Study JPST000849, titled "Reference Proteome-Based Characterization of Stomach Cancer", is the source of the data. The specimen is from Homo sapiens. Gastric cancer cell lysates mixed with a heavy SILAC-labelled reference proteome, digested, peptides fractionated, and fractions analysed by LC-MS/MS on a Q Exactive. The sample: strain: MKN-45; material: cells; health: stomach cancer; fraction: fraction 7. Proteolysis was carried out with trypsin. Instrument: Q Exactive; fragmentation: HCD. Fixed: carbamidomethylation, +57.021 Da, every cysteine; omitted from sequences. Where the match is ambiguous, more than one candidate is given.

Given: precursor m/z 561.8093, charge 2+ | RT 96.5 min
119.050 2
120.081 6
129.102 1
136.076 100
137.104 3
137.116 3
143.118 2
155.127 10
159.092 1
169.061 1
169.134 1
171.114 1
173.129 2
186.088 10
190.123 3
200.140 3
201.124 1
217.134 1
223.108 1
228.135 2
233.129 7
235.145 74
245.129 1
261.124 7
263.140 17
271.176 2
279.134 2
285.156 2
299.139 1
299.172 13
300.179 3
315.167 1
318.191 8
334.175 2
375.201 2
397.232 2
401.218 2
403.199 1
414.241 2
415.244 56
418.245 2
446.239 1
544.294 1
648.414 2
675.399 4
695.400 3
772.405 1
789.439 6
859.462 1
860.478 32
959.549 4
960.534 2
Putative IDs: {"YVANLFPYK[+8.0142]": "low, 60%", "YVANIFPYK[+8.0142]": "low, 40%"}
The I/L forms fit the peaks equally well.
Precursor neutral mass: 1121.604 Da
What each peak is for the leading candidate:
- 155.127: y1+
- 318.191: y2+
- 415.244: y3+
- 675.399: y5+
- 789.439: y6+
- 860.478: y7+
- 959.549: y8+
- 263.140: b2+
- 334.175: b3+
- 137.116: y1-H2O+
- 300.179: y2-H2O+
- 397.232: y3-H2O+
- 245.129: b2-H2O+
- 235.145: a2+
- 143.118: int(VA-CO)
- 171.114: int(VA)
- 186.088: int(AN)
- 200.140: int(NL-CO)
- 228.135: int(NL)
- 233.129: int(PY-CO)
- 261.124: int(PY)
- 285.156: int(VAN)
- 299.172: int(ANL)
- 375.201: int(NLF)
- 446.239: int(ANLF)
- 120.081: imm. F
- 136.076: imm. Y